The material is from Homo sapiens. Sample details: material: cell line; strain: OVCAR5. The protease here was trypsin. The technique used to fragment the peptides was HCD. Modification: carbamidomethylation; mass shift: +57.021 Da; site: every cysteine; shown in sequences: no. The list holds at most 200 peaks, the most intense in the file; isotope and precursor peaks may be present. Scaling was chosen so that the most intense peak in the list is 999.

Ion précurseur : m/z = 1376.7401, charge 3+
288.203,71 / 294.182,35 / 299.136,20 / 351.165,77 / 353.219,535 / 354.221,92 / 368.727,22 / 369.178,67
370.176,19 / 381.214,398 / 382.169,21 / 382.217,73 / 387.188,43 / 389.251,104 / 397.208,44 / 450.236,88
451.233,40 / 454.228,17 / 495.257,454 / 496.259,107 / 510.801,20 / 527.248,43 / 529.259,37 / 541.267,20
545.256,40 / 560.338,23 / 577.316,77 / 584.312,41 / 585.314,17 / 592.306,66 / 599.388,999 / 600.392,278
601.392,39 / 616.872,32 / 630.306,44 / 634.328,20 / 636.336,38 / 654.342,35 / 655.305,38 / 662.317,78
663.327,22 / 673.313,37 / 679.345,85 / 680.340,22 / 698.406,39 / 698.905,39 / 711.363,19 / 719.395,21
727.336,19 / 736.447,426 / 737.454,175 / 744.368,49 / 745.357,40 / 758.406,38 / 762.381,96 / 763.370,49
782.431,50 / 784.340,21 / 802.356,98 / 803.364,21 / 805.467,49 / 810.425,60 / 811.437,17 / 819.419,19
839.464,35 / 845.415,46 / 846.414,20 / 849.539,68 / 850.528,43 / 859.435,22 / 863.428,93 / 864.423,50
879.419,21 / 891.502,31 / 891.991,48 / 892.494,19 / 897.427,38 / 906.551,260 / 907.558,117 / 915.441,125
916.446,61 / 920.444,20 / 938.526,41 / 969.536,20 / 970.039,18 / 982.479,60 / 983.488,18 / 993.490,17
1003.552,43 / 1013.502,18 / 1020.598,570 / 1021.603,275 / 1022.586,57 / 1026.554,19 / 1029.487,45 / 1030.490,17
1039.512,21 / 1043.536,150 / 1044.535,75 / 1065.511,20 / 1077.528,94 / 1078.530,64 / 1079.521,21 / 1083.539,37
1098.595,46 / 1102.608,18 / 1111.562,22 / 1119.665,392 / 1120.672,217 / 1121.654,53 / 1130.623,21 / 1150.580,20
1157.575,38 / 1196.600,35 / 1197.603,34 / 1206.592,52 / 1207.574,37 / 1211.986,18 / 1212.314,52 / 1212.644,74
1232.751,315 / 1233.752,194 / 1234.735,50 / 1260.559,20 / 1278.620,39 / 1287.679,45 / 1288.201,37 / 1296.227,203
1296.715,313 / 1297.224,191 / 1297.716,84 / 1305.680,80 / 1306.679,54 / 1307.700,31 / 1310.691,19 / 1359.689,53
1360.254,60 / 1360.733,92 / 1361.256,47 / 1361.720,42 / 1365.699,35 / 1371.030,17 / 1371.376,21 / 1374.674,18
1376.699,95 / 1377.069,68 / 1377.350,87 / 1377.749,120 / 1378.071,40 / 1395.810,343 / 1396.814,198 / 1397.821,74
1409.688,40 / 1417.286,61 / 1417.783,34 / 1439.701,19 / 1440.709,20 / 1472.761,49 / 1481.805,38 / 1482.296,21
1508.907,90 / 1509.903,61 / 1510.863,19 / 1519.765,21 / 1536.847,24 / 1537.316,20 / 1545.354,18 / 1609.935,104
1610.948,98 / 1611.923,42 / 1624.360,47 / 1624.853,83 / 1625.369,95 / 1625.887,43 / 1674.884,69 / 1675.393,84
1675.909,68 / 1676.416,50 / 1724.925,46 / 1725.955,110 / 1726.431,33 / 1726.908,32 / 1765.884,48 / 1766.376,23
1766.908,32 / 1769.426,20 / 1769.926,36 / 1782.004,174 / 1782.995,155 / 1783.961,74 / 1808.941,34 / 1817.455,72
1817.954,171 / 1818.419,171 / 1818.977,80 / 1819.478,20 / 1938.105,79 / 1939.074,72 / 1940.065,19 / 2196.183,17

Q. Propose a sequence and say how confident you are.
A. (pyro)-QLGVNPSTTGTQELKPGLEGSLGVGDTLYLVNGLHPLTLR 0.99

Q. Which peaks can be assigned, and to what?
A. y2 at 288.203, int. NPS at 299.136, a4 at 353.219, a4 isotope at 354.221, y6(2+) at 368.727, b4 at 381.214, b4 isotope at 382.217, int. PSTT at 387.188, y3 at 389.251, int. PGLE at 397.208, int. PGLEG at 454.228, b5 at 495.257, b5 isotope at 496.259, y9(2+) at 510.801, int. PSTTGT at 545.256, y10(2+) at 560.338, b6 at 592.306, y5 at 599.388, y5 isotope at 600.392, y5 2nd isotope at 601.392, y11(2+) at 616.872, b7-17 at 662.317, b7 at 679.345, y12(2+) at 698.406, y12(2+) isotope at 698.905, y6 at 736.447, y6 isotope at 737.454, b8-18 at 762.381, b8-17 at 763.370, y14(2+) at 805.467, y7 at 849.539, b9-18 at 863.428, b9-18 isotope at 864.423, y16(2+) at 891.502, y8 at 906.551, y8 isotope at 907.558, b10-18 at 920.444, y18(2+) at 969.536, y18(2+) isotope at 970.039, y9-17 at 1003.552, y9 at 1020.598, y9 isotope at 1021.603, b11 at 1039.512, y10 at 1119.665, y10 isotope at 1120.672, y11 at 1232.751, y11 isotope at 1233.752, b13-18 at 1278.620, y25-17(2+) at 1287.679, y25(2+) at 1296.227, y26(2+) at 1360.254, y12 at 1395.810, y12 isotope at 1396.814, y12 2nd isotope at 1397.821, b14 at 1409.688, b29-18(2+) at 1439.701, y13 at 1508.907, y13 isotope at 1509.903, b15-18 at 1519.765, y29-17(2+) at 1536.847, y29(2+) at 1545.354, y14 at 1609.935, y14 isotope at 1610.948, y31(2+) at 1624.360, y31(2+) isotope at 1624.853, y32(2+) at 1674.884, y32(2+) isotope at 1675.393, y16 at 1782.004, y16 isotope at 1782.995, y35-17(2+) at 1808.941, y35(2+) at 1817.455, y35(2+) isotope at 1817.954, y18 at 1938.105

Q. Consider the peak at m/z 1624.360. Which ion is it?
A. Identity of m/z 1624.360: y31(2+) - the last 31 residues (GTQELKPGLEGSLGVGDTLYLVNGLHPLTLR), charge 2+.

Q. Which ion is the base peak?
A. Ion y5 is the peak at m/z 599.388: the last 5 residues (PLTLR), charge 1+.

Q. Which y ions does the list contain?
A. y2, y3, y5, y6, y7, y8, y9, y10, y11, y12, y13, y14, y16, y18, y25, y26, y29, y31, y32 and y35.